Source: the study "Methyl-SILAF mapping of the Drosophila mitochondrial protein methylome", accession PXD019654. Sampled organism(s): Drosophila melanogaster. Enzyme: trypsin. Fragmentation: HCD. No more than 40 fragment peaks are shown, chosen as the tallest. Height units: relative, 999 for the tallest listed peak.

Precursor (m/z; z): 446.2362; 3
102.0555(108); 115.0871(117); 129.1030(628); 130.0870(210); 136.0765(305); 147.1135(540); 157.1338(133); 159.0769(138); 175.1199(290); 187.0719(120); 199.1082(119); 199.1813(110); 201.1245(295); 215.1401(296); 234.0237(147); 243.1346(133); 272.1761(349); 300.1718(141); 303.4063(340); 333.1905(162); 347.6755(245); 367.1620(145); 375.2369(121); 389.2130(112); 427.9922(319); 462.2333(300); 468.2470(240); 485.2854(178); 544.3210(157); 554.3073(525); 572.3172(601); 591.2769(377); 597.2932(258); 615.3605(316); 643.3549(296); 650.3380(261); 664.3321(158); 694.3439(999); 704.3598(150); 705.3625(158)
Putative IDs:
  SRLQSAPEGTYK, 0.99
Chemical formula: C57H93N17O20 | Monoisotopic mass: 1335.6783 Da | Mass error: +6.3 ppm | Share of listed intensity explained: 54% | Bond coverage: 6 of 11 | Residues whose order the peaks leave open: S1-Q4, G9-Y11
Annotated peaks: immonium E = 102.0555; y1-H2O = 129.1030; y1-NH3 = 130.0870; immonium Y = 136.0765; y1 = 147.1135; int. SA = 159.0769; y6^2 = 347.6755; y4 = 468.2470; b4 = 485.2854; a5 = 544.3210; b5-H2O = 554.3073; b5 = 572.3172; y5 = 597.2932; a6 = 615.3605; b6 = 643.3549; y6 = 694.3439
Probable co-eluting peptide: ADLEETGR, 2+, precursor 445.72. Ions: y1 = 175.1199; b2 = 187.0719; y3 = 333.1905; y4 = 462.2333; y5 = 591.2769; y6 = 704.3598